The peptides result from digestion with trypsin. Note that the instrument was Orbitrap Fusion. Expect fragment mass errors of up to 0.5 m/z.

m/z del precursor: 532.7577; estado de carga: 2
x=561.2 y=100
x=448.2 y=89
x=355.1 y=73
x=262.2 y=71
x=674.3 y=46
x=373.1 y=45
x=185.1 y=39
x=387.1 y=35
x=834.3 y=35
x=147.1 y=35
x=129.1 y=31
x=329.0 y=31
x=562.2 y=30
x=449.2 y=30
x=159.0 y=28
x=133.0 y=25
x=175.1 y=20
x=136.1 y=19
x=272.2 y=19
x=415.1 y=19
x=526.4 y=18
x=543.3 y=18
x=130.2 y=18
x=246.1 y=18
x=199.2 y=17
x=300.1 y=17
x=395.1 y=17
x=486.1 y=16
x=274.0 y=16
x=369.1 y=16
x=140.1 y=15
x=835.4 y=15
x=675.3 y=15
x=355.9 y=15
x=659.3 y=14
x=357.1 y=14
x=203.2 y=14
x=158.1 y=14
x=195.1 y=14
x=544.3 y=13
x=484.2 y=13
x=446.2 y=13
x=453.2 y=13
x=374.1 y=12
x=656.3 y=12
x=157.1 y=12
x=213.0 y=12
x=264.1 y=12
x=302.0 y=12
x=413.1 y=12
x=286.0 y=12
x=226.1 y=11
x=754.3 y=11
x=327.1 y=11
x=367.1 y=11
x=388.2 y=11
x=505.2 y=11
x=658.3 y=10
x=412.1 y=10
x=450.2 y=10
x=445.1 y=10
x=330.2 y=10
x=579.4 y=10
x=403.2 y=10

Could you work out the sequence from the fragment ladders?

For precursor m/z 532.7577 and charge 2+: neutral mass 1063.501 Da.

Here is the y series, read from the C-terminus and starting from water plus a proton (19.018):
y1 147.1: +128.1 = K/Q
y2 262.2: +115.1 = D
y3 448.2: +186.0 = W
y4 561.2: +113.0 = L/I
y5 674.3: +113.1 = L/I
y6 834.3: +160.0 = C(+57.02)
From the end of the y ladder to the whole peptide (MH+): 230.2 = possibly D + D, or E + T, or M + V (order not shown)

Reading, N- to C-terminus: [230.2]C[+57.0215]LLWD(K/Q) (unresolved stretches are given as masses). L = Leu or Ile.

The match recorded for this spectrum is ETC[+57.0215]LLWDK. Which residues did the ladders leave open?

The gap of 230.2 is ET, calculated 230.090.
The peptide's calculated mass is 1063.501 Da.

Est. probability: 0.99
Ion assignments: y1 147.1, y2 262.2, y3 448.2, y4 561.2, y5 674.3, y6 834.3, y1-H2O 129.1, b2-H2O 213.0, b3-H2O 373.1, b4-H2O 486.1, a2 203.2, W immonium 159.0, b3-H2O+i 374.1, y3+i 449.2, y4+i 562.2, y5+i 675.3, y6+i 835.4